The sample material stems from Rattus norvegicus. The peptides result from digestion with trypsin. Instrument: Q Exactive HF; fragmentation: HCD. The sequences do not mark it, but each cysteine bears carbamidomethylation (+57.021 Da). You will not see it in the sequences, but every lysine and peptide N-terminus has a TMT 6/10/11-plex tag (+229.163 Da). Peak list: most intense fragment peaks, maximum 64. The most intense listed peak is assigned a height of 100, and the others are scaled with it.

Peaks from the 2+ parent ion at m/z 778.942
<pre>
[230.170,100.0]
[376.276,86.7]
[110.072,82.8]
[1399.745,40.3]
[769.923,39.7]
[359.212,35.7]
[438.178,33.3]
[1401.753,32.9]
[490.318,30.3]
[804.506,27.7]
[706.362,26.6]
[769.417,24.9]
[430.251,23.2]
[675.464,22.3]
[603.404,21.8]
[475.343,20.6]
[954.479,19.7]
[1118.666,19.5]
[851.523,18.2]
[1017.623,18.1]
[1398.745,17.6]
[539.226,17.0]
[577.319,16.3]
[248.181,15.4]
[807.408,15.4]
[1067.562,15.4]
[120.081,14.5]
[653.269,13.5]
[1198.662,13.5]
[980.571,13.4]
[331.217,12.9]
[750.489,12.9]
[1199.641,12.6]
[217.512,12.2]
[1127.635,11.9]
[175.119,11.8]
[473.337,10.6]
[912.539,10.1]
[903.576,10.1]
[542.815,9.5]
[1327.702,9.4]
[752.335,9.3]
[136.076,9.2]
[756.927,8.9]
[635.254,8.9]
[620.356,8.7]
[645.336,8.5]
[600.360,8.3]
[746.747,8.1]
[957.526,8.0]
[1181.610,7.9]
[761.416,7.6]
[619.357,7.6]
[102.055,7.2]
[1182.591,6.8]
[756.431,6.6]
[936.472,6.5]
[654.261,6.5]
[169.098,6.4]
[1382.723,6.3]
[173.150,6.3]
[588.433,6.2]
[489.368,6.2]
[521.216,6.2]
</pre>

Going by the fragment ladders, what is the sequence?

The neutral mass is 1555.869 Da for the 2+ precursor at m/z 778.942.

y-ion ladder, read starting at the C-terminus, from H2O plus a proton (19.018):
y1 376.276: +357.258 = K(+229.16)
y2 490.318: +114.042 = N
y3 603.404: +113.086 = L/I
y5 851.523: +248.119 = perhaps F + T (order unknown)
y6 980.571: +129.048 = E
y7 1127.635: +147.064 = F
y8 1198.662: +71.027 = A
Final y -> MH+: 358.21 = E with the terminal +229.16

b series, read from the N-terminus, beginning at a proton (1.007):
b1 359.212: +358.205 = E with the terminal +229.16
b2 430.251: +71.039 = A
b3 577.319: +147.068 = F
b4 706.362: +129.043 = E
b5 807.408: +101.046 = T
b6 954.479: +147.071 = F
b7 1067.562: +113.083 = L/I
b8 1181.610: +114.048 = N
Delta (MH+ - H2O - last b): 357.26 = K(+229.16)

The spectrum is assigned to EAFETFINK, calculated mass 1555.865 Da. Telling L from I takes more than these masses.

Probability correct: 0.99
Marked peaks:
102.06  imm(E)
120.08  imm(F)
230.17  intact tag
331.22  a1
359.21  b1
376.28  y1
430.25  b2
490.32  y2
577.32  b3
603.40  y3
706.36  b4
807.41  b5
851.52  y5
936.47  b6-H2O
954.48  b6
980.57  y6
1067.56  b7
1127.64  y7
1181.61  b8
1198.66  y8